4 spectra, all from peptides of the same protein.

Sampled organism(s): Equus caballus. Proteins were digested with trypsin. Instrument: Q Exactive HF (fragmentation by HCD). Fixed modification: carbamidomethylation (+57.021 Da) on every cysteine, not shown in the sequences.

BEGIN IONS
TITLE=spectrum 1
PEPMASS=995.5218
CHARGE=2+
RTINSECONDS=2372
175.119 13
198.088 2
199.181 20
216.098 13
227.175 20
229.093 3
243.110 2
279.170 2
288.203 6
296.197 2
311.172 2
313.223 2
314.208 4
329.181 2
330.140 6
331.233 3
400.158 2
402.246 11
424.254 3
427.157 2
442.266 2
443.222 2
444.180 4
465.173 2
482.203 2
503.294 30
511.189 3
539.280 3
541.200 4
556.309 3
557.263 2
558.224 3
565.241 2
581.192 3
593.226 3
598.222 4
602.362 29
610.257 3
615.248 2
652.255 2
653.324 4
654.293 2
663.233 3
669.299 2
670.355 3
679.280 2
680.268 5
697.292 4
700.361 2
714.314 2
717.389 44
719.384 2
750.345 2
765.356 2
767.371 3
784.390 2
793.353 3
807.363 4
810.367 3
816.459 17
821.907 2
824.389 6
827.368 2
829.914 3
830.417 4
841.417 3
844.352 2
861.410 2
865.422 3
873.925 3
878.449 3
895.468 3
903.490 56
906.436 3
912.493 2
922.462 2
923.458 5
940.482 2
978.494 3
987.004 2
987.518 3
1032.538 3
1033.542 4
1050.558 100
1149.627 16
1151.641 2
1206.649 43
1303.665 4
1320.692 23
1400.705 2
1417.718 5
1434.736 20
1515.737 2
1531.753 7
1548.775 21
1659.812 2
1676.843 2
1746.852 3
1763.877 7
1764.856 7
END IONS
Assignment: ILSQNNNGVFSVDVTNLR
Estimated probability: 99%
Other possibilities: n/a
Peaks accounted for: {"175.119": "y1+", "198.088": "SQ-H2O internal", "199.181": "a2+", "216.098": "SQ internal", "227.175": "b2+", "229.093": "NN internal", "243.110": "QN internal", "288.203": "y2+", "296.197": "b3-H2O+", "311.172": "LSQ-H2O internal", "314.208": "b3+", "329.181": "LSQ internal", "330.140": "SQN internal", "400.158": "NNNG internal", "402.246": "y3+", "424.254": "b4-H2O+", "442.266": "b4+", "443.222": "LSQN internal", "444.180": "SQNN internal", "503.294": "y4+", "539.280": "b5-NH3+", "556.309": "b5+", "602.362": "y5+", "653.324": "b6-NH3+", "670.355": "b6+", "700.361": "y6-NH3+", "717.389": "y6+", "767.371": "b7-NH3+", "784.390": "b7+", "816.459": "y7+", "824.389": "b8-NH3+", "829.914": "y15-H2O++", "830.417": "y15-H2O++ 13C", "841.417": "b8+", "873.925": "y16-NH3++", "903.490": "y8+", "912.493": "a9+", "923.458": "b9-NH3+", "940.482": "b9+", "987.004": "prec-NH3++", "1032.538": "y9-H2O+", "1033.542": "y9-H2O+ 13C", "1050.558": "y9+", "1149.627": "y10+", "1206.649": "y11+", "1303.665": "y12-NH3+", "1320.692": "y12+", "1417.718": "y13-NH3+", "1434.736": "y13+", "1531.753": "y14-NH3+", "1548.775": "y14+", "1659.812": "y15-NH3+", "1676.843": "y15+", "1746.852": "y16-NH3+", "1763.877": "y16+"}

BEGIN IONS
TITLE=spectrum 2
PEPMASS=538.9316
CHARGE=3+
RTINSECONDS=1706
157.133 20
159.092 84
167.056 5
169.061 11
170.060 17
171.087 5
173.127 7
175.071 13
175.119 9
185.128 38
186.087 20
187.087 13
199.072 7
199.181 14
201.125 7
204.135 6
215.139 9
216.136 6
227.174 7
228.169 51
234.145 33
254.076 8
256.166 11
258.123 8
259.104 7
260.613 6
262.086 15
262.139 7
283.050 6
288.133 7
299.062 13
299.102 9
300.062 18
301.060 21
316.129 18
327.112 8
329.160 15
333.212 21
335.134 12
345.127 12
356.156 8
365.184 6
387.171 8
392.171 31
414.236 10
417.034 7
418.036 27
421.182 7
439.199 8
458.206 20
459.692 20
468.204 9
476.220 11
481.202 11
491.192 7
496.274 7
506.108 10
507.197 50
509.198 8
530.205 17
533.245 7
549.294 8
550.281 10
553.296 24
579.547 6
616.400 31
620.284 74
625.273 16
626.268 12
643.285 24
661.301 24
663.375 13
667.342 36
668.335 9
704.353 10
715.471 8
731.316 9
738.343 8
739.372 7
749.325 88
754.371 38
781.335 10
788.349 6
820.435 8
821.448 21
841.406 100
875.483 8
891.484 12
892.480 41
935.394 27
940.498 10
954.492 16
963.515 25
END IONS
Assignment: GQCTTLISSNGYVSK
Estimated probability: 99%
Other possibilities: n/a
Peaks accounted for: {"169.061": "b2-NH3+", "186.087": "b2+", "216.136": "y2-H2O+", "234.145": "y2+", "259.104": "SNG internal", "333.212": "y3+", "335.134": "NGY internal", "476.220": "CTTL internal", "491.192": "QCTT internal", "496.274": "y4+", "530.205": "b5-H2O+", "553.296": "y5+", "643.285": "b6-H2O+", "661.301": "b6+", "667.342": "y6+", "754.371": "y7+", "841.406": "y8+", "954.492": "y9+"}
Looks chimeric with: AAWEIDCGR (2+, m/z 539.24): y1+ 175.119, b3+ 329.160, y3+ 392.171, b4+ 458.206, y4+ 507.197, y5+ 620.284, y6+ 749.325

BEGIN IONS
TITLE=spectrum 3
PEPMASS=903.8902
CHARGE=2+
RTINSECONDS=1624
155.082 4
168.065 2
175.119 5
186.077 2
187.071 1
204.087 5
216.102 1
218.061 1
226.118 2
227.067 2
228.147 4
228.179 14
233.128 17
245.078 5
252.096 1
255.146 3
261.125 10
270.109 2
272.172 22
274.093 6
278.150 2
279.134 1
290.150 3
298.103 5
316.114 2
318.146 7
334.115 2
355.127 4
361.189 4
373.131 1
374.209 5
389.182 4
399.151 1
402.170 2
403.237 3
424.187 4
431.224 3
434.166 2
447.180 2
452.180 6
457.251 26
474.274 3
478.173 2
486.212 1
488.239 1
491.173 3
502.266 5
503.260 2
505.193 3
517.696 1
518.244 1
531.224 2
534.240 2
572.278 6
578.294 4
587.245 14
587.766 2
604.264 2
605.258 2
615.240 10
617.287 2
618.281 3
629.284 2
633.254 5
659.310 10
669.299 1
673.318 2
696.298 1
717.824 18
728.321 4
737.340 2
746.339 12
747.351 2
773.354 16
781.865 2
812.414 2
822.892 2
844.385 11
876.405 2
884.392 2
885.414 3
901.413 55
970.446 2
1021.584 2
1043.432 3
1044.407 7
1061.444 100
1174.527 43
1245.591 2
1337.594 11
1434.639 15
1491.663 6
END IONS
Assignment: EDAGPYLCGANSDGQPR
Estimated probability: 99%
Other possibilities: n/a
Peaks accounted for: {"155.082": "GP internal", "175.119": "y1+", "187.071": "DA internal", "218.061": "CG internal", "226.118": "QP internal", "227.067": "b2-H2O+", "233.128": "PY-CO internal", "245.078": "b2+", "255.146": "y2-NH3+", "261.125": "PY internal", "272.172": "y2+", "298.103": "b3-H2O+", "316.114": "b3+", "318.146": "GPY internal", "355.127": "b4-H2O+", "374.209": "PYL internal", "389.182": "AGPY internal", "452.180": "b5-H2O+", "457.251": "y4+", "531.224": "y10++", "534.240": "PYLC internal", "572.278": "y5+", "587.766": "y11++", "605.258": "a6+", "615.240": "b6-H2O+", "633.254": "b6+", "659.310": "y6+", "669.299": "y12++", "717.824": "y13++", "728.321": "b7-H2O+", "746.339": "b7+", "773.354": "y7+", "844.385": "y8+", "884.392": "y9-NH3+", "901.413": "y9+", "1043.432": "y10-H2O+", "1044.407": "y10-NH3+", "1061.444": "y10+", "1174.527": "y11+", "1337.594": "y12+", "1434.639": "y13+", "1491.663": "y14+"}

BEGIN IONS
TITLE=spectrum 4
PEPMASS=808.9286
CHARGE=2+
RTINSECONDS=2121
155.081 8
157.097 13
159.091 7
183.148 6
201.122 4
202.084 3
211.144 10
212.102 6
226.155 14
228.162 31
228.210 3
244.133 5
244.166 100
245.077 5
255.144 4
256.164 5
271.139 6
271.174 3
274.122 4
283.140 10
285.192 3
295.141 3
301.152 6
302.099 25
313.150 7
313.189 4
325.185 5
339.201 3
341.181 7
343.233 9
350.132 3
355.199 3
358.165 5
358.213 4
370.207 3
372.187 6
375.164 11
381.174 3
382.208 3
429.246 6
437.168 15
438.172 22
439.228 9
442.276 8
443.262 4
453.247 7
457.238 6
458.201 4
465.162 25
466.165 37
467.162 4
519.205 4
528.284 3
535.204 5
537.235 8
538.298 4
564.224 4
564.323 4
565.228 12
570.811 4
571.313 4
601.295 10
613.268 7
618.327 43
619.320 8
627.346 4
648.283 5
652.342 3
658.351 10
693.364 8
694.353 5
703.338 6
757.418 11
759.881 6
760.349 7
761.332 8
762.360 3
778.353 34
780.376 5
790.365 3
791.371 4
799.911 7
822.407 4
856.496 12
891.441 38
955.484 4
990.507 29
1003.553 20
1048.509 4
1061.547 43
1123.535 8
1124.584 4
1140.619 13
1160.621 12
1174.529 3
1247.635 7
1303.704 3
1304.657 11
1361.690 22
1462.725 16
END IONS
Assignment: GVVGGSVAVLCPYNPK
Estimated probability: 99%
Other possibilities: n/a
Peaks accounted for: {"157.097": "b2+", "202.084": "GGS internal", "212.102": "NP internal", "226.155": "y2-H2O+", "244.166": "y2+", "256.164": "b3+", "274.122": "LC internal", "285.192": "a4+", "301.152": "VGGS internal", "313.189": "b4+", "341.181": "y3-NH3+", "358.213": "y3+", "370.207": "b5+", "375.164": "PYN internal", "429.246": "a6+", "439.228": "b6-H2O+", "457.238": "b6+", "538.298": "b7-H2O+", "601.295": "y5-NH3+", "618.327": "y5+", "627.346": "b8+", "761.332": "y6-NH3+", "778.353": "y6+", "799.911": "prec-H2O++", "891.441": "y7+", "990.507": "y8+", "1061.547": "y9+", "1160.621": "y10+", "1247.635": "y11+", "1304.657": "y12+", "1361.690": "y13+"}

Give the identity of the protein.
Polymeric immunoglobulin receptor (PIGR, A0A9L0T780).

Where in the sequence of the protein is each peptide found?
GQCTTLISSNGYVSK (162-176), ILSQNNNGVFSVDVTNLR (398-415), EDAGPYLCGANSDGQPR (417-433), GVVGGSVAVLCPYNPK (460-475).

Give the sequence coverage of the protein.
8% coverage, from 66 of 862 residues.